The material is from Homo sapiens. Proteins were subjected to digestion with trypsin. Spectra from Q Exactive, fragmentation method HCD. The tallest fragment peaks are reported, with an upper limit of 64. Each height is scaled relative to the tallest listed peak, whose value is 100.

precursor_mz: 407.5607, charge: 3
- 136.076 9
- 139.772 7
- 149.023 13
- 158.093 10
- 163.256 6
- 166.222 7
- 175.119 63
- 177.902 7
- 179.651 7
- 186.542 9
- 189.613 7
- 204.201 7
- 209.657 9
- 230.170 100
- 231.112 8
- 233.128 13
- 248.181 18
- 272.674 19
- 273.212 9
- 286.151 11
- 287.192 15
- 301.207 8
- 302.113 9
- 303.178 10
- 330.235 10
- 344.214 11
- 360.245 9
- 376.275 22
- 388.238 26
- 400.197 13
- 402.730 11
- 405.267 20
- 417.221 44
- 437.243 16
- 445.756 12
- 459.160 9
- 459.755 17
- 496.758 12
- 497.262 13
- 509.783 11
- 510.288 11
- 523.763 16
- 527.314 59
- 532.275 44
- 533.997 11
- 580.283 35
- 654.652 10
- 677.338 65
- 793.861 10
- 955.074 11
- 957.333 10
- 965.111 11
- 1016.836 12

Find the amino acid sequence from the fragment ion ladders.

Given a precursor m/z of 407.5607 and a charge of 3+, the neutral mass equals 1219.660 Da.

The y ions, taken from the C-terminus, build up from water plus a proton (19.018):
y1 175.119: +156.101 = R
y2 303.178: +128.059 = Q
y3 417.221: +114.043 = N
y4 580.283: +163.062 = Y
y5 677.338: +97.055 = P
Mass difference, last y ion to MH+: 543.33 = an unassigned stretch

b series from the N-terminal end, starting value H+ (1.007):
b1 287.192: +286.185 = G with the terminal +229.16
b2 388.238: +101.046 = T

b 388.238 plus y 677.338 differs from the neutral mass plus two protons by 156.10 = R

The matched peptide is (tmt)-GTRPYNQR, calculated mass 1219.662 Da.

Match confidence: very high, 99%
Ions assigned: Imm-Y (136.076) | y1-NH3 (158.093) | y1 (175.119) | cleaved tag (230.170) | b3++ (272.674) | y2-NH3 (286.151) | b1 (287.192) | y2 (303.178) | a2 (360.245) | b2 (388.238) | y3-NH3 (400.197) | b5++ (402.730) | y3 (417.221) | b6++ (459.755) | b3-NH3 (527.314) | y4 (580.283) | y5 (677.338)